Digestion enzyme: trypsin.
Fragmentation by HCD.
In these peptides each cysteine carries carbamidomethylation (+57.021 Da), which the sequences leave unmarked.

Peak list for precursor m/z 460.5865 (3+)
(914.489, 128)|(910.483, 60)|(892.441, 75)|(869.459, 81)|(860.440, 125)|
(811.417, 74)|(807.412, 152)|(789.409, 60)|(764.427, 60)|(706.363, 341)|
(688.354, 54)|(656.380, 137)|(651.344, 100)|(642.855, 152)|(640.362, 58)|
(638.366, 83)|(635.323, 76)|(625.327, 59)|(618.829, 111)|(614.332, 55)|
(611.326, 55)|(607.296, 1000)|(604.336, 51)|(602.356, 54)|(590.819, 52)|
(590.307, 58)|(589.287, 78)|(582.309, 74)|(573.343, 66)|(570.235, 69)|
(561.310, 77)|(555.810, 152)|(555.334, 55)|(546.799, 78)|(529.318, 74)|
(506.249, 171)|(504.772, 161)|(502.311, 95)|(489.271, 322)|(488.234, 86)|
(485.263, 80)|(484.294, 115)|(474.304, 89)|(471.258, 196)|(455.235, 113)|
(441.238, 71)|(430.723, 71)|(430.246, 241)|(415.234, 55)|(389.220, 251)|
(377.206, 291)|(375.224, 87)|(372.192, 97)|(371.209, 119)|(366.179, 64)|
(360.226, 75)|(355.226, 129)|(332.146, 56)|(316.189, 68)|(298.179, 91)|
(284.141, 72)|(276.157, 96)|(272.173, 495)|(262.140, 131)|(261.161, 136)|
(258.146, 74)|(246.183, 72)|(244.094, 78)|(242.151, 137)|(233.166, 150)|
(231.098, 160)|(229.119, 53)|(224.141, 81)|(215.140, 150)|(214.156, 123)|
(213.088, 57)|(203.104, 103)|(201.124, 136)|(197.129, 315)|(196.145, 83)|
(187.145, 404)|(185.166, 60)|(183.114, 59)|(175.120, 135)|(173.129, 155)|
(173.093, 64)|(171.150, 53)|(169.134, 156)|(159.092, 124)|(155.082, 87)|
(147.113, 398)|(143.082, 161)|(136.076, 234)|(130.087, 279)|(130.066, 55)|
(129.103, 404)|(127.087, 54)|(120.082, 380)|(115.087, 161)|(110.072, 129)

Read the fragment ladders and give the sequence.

In neutral form, the 3+ precursor at m/z 460.5865 has a mass of 1378.738 Da.

The y-ion series, read from the C-terminus, with a start of 19.018 (water plus a proton):
y1 147.113: +128.095 = K
y2 276.157: +129.044 = E
y3 377.206: +101.049 = T
y4 506.249: +129.043 = E
y5 607.296: +101.047 = T
y6 706.363: +99.067 = V
y7 807.412: +101.049 = T
MH+ minus the last y ion: 572.33 = residues not identified by this step

From a start of one proton (1.007), the b ions read from the N-terminal end:
b2 242.151: +241.144 = maybe L/I + Q; order not shown
b3 389.220: +147.069 = F
b5 573.343: +184.123 = maybe A + L/I; order not shown

What the steps support is <241.144>F<184.123>TVTETEK; they leave the rest open.

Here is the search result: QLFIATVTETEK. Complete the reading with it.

- QL: calculated 241.143, observed 241.144
- IA: calculated 184.121, observed 184.123
Calculated mass 1378.734 Da; observed 1378.738 Da.

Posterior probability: 0.99
Matched peaks: [(120.082, "imm F"), (129.103, "y1-H2O"), (130.066, "y2-NH3++"), (130.087, "y1-NH3"), (147.113, "y1"), (214.156, "a2"), (224.141, "b2-H2O"), (242.151, "b2"), (258.146, "y2-H2O"), (276.157, "y2"), (332.146, "int TET"), (371.209, "b3-H2O"), (372.192, "b3-NH3"), (377.206, "y3"), (389.220, "b3"), (430.723, "y8-H2O++"), (484.294, "b4-H2O"), (488.234, "y4-H2O"), (506.249, "y4"), (555.334, "b5-H2O"), (573.343, "b5"), (589.287, "y5-H2O"), (607.296, "y5"), (656.380, "b6-H2O"), (688.354, "y6-H2O"), (706.363, "y6"), (789.409, "y7-H2O"), (807.412, "y7"), (860.440, "y8-H2O")]